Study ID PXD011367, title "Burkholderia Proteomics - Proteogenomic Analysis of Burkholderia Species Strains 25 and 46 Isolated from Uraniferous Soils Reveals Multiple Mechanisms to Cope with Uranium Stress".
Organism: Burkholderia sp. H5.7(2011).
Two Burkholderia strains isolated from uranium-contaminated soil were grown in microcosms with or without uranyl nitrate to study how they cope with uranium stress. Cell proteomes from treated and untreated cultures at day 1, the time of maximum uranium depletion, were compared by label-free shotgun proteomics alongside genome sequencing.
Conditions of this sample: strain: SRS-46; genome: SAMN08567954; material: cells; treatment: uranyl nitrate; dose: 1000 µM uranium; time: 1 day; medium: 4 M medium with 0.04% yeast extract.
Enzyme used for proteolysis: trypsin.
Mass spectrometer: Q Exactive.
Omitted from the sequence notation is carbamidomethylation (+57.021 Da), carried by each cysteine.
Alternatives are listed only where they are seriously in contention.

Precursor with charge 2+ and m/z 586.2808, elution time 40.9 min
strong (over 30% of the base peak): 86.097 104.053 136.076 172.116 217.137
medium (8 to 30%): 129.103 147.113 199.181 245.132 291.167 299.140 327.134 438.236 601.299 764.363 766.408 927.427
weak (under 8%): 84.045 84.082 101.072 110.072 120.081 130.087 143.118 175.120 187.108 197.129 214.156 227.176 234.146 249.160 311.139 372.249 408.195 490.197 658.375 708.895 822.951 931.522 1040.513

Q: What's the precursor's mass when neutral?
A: 1170.547 Da, calculated as (m/z − 1.00728) × 2.

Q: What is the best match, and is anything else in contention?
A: MLYYYFGSK, confident

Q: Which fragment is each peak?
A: K-NH3 immonium (84.082); L/I immonium (86.097); M immonium (104.053); F immonium (120.081); y1-H2O (129.103); y1-NH3 (130.087); Y immonium (136.076); y1 (147.113); a2 (217.137); y2 (234.146); b2 (245.132); y3 (291.167); int YY-CO (299.140); int YF (311.139); int YY (327.134); b3 (408.195); y4 (438.236); int YYY (490.197); y5 (601.299); y6 (764.363); y7 (927.427); y8 (1040.513)

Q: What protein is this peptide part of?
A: TetR family transcriptional regulator (C5615_14050, A0A0J5WR14, Burkholderia cepacia), residues 48 to 56; number of other genes with the same peptide: 10.